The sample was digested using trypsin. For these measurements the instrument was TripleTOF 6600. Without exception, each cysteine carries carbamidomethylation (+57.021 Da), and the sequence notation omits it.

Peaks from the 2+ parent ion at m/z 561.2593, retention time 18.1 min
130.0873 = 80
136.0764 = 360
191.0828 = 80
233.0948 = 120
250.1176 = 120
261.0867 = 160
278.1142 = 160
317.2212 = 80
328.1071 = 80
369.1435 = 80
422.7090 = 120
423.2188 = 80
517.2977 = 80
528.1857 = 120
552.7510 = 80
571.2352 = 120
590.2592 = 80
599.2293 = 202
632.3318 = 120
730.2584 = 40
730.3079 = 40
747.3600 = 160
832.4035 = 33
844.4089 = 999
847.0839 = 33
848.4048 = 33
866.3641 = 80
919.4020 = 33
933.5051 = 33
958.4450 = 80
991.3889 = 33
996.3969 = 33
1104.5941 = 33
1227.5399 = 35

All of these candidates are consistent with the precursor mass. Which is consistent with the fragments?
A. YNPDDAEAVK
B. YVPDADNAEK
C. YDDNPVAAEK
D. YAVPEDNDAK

A
Matches (b and y ions) = 8 for A, 1 for B, 2 for C and 1 for D.

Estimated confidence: 0.99
Fragment matches: [(844.4089, "y8"), (136.0764, "Y immonium"), (278.1142, "b2"), (261.0867, "b2-NH3"), (747.3600, "y7"), (250.1176, "a2"), (422.7090, "y8(2+)"), (632.3318, "y6"), (130.0873, "y1-NH3"), (317.2212, "y3"), (517.2977, "y5"), (552.7510, "precursor-NH3(2+)"), (958.4450, "y9")]